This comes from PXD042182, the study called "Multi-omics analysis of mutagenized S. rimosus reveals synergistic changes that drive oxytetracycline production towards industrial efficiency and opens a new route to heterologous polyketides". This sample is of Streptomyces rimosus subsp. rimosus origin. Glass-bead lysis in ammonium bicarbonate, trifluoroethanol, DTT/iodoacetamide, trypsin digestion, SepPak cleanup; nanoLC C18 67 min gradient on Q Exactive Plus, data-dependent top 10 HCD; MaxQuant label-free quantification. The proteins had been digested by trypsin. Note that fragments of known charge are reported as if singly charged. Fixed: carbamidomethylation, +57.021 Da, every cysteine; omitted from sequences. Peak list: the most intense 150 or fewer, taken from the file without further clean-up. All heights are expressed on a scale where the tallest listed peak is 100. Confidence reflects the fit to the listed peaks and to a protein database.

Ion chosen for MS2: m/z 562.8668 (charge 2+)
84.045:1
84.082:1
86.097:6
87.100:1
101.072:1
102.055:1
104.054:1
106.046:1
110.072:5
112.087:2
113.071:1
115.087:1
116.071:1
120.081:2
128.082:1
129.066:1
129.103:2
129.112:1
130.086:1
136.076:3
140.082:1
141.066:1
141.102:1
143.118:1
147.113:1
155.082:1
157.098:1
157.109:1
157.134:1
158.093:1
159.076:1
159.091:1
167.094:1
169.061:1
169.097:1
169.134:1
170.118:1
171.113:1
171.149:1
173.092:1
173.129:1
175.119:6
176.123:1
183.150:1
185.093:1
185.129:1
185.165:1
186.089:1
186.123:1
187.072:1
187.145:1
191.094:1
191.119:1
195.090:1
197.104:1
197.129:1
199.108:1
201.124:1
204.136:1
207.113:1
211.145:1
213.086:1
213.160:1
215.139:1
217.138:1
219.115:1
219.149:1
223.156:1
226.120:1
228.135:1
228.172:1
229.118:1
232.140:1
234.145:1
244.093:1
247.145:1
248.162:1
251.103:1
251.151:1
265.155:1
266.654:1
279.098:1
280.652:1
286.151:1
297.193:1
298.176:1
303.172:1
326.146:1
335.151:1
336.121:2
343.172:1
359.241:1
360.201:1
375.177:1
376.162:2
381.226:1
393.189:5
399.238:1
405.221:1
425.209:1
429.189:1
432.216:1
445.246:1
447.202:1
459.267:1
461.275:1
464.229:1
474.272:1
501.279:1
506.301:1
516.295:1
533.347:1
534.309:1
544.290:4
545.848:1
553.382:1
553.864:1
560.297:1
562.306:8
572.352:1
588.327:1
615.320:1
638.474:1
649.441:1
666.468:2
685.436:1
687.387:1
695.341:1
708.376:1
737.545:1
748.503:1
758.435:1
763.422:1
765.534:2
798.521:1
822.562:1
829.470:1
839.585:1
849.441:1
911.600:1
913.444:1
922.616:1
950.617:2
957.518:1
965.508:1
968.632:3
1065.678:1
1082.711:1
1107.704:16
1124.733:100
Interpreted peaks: y(1) 175.119 | y(3) 360.201 | y(4) 459.267 | y(5) 572.352 | y(6) 685.436 | y(7) 798.521 | y(8) 911.600 | y(9) 968.632 | b(5) 553.382 | b(6) 666.468 | b(7) 765.534 | b(8) 822.562 | b(9) 950.617 | y(1)-H2O 157.109 | y(1)-NH3 158.093 | y(2)-NH3 286.151 | y(3)-NH3 343.172 | b(2)-NH3 197.104 | b(6)-NH3 649.441 | b(7)-NH3 748.503 | a(1) 129.112 | a(6) 638.474 | a(7) 737.545 | a(9) 922.616 | precursor-H2O^2+ 553.864 | precursor 1124.733 | imm. Q-NH3 84.045 | imm. L/I 86.097 | imm. Q 101.072 | imm. R-NH3 112.087 | imm. L/I isotope 87.100 | y(1) isotope 176.123
Possible peptides:
- RGLLLLVGQR 90%
Mods: none
Formula: C50H93N17O12
Error: +0.1 ppm
Matched intensity: 58%
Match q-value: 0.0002
Taxon: Streptomyces rimosus
Precursor neutral mass: 1123.719 Da